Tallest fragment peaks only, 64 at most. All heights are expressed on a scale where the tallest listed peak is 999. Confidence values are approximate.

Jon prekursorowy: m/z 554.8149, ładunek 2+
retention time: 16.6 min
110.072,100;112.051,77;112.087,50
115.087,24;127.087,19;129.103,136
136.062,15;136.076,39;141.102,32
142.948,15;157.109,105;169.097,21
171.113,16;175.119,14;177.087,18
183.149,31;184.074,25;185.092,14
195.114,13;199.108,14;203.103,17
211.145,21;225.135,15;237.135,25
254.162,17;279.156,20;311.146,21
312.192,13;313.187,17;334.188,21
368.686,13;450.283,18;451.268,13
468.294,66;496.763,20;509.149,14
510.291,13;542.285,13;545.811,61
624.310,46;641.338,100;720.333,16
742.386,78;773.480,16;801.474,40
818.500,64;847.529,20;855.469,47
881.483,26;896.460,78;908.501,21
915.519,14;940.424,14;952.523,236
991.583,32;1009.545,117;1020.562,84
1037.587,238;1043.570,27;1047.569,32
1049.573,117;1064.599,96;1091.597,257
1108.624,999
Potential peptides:
  RPITPPRNSA: very strong
Formula: C47H81N17O14
Monoisotopic mass: 1107.6149 Da
Precursor mass error: +0.3 ppm
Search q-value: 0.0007
Protein match: Serine/threonine-protein phosphatase PP1-alpha catalytic subunit (PPP1CA, P62136)
Ions assigned: 112.09 is Imm-R-NH3 | 177.09 is y2 | 237.14 is b2-NH3 | 254.16 is b2 | 312.19 is PIT internal | 450.28 is b4-H2O | 451.27 is b4-NH3 | 468.29 is b4 | 510.29 is b9++ | 545.81 is parent-H2O++ | 624.31 is y6-NH3 | 641.34 is y6 | 742.39 is y7 | 801.47 is b7-NH3 | 818.50 is b7 | 855.47 is y8 | 915.52 is b8-NH3 | 952.52 is y9 | 1108.62 is parent

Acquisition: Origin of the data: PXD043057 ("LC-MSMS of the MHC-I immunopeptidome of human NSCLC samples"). In terms of species, the sample is from Homo sapiens. The workflow contained no protease digestion step. The spectra were recorded on orbitrap.